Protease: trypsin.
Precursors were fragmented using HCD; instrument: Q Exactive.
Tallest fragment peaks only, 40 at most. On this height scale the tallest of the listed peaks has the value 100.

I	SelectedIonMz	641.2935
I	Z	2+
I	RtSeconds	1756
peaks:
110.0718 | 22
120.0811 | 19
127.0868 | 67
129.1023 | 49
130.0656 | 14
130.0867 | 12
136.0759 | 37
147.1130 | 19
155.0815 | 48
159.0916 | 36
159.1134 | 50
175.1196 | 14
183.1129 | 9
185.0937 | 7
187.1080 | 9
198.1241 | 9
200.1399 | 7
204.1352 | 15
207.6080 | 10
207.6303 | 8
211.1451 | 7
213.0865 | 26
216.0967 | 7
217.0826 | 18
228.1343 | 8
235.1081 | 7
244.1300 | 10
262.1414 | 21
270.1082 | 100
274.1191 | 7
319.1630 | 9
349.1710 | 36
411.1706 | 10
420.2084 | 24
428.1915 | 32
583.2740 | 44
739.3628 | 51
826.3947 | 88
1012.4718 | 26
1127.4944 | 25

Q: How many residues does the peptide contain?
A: Length: 12 residues.

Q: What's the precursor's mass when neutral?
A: In daltons, 1280.572, from (m/z − 1.00728) × 2.

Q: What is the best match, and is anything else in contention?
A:
#1 GPDWSGVYASDK (confidence 0.99)

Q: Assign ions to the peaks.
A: y1 at 147.1130 | y2 at 262.1414 | y3 at 349.1710 | y4 at 420.2084 | y5 at 583.2740 | y7 at 739.3628 | y8 at 826.3947 | y9 at 1012.4718 | y10 at 1127.4944 | b2 at 155.0815 | b3 at 270.1082 | y1-18 at 129.1023 | y1-17 at 130.0867 | y2-18 at 244.1300 | a2 at 127.0868 | int PD-28 at 185.0937 | int PD at 213.0865 | int YA at 235.1081 | int WS at 274.1191 | immonium Y at 136.0759 | immonium W at 159.0916